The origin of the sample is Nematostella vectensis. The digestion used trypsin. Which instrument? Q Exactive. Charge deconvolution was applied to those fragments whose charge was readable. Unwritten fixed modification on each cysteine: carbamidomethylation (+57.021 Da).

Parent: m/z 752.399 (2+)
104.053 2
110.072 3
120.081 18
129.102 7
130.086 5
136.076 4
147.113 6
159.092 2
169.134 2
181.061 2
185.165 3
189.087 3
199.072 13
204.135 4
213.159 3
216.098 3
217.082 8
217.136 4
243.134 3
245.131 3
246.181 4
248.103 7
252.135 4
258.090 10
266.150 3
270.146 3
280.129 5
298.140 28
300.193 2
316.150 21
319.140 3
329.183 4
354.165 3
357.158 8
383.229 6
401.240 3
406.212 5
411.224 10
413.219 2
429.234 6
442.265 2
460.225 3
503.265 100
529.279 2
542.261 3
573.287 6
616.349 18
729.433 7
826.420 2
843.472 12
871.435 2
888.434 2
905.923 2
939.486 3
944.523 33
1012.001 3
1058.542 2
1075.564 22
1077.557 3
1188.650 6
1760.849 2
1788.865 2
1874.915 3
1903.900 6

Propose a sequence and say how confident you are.
ESVLMTNILPCVK
Reliability: near certain

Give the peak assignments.
y_1 +K = 147.113; y_2 +V = 246.181; y_3 +C = 406.212; y_4 +P = 503.265; y_5 +L = 616.349; y_6 +I = 729.433; y_7 +N = 843.472; y_8 +T = 944.523; y_9 +M = 1075.564; y_10 +L = 1188.650; b_2 +ES = 217.082; b_3 +V = 316.150; b_4 +L = 429.234; y_1-H2O = 129.102; y_1-NH3 = 130.086; y_9-NH3 = 1058.542; y_9-H2O++ = 529.279; b_2-H2O = 199.072; b_3-H2O = 298.140; b_4-H2O = 411.224; b_5-H2O = 542.261; a_2 = 189.087; a_4 = 401.240; internal VL-CO = 185.165; internal VL = 213.159; internal TN = 216.098; internal LM-CO = 217.136; internal LM = 245.131; internal PC = 258.090; internal SVL = 300.193; internal TNI = 329.183; internal PCV = 357.158; internal TNIL = 442.265; internal LMTN = 460.225; imm M = 104.053

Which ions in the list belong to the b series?
b2, b3 and b4.

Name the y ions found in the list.
y1, y2, y3, y4, y5, y6, y7, y8, y9 and y10.